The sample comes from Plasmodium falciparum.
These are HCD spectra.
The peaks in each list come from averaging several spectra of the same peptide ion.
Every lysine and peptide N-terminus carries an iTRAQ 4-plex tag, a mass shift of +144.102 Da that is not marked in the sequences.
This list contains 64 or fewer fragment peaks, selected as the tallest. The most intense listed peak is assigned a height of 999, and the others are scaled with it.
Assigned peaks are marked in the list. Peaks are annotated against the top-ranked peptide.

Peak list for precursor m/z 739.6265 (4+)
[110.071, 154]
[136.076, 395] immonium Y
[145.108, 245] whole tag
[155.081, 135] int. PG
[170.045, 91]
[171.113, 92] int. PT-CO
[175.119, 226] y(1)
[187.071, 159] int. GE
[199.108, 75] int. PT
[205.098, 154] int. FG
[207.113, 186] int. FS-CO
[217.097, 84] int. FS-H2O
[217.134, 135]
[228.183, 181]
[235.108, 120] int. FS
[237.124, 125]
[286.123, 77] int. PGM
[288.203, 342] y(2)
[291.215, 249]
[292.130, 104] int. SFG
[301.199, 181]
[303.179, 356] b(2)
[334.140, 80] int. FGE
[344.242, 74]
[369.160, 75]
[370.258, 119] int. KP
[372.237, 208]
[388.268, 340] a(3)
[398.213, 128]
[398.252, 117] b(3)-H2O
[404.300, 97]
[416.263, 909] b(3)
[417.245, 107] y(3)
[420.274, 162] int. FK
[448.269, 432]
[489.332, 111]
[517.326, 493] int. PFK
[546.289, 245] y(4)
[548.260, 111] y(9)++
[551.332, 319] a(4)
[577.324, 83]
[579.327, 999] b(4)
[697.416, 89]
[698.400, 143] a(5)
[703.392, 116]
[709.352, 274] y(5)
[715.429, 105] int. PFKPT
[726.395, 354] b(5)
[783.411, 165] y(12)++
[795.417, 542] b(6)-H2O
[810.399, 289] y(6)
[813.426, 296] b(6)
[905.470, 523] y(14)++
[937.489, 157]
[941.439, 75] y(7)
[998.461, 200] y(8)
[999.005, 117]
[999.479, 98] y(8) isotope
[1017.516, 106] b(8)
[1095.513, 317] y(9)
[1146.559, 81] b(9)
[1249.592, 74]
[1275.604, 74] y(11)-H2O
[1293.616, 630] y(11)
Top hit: GTIYFSFGEPFKPTPGMTYEELR - 99%
Mods: only the fixed ones | Intensity explained: 79% | Order taken from the database: G1-T2, F7-G8, P10-F11, P13-T14